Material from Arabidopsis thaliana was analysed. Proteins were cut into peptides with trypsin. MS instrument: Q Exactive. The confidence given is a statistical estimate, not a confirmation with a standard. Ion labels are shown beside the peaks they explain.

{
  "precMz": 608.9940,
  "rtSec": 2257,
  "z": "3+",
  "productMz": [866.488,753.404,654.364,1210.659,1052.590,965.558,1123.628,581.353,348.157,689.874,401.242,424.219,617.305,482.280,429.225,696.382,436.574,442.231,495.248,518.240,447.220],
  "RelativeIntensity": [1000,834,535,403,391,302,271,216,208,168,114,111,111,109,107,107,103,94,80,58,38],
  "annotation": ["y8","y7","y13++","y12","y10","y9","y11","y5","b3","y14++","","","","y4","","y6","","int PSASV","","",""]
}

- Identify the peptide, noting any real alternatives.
  EAFVAPSASVIGDVHIGR (0.99)

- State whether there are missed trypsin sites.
  None present.

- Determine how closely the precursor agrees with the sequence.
  The mass error is +3.9 ppm, as the calculated m/z is 608.9916.

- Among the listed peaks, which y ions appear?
  y4, y5, y6, y7, y8, y9, y10, y11, y12, y13 and y14.

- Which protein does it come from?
  Gamma carbonic anhydrase 1, mitochondrial (GAMMACA1, Q9FWR5), residues 58 to 75; the same sequence is also encoded elsewhere (other genes: 1).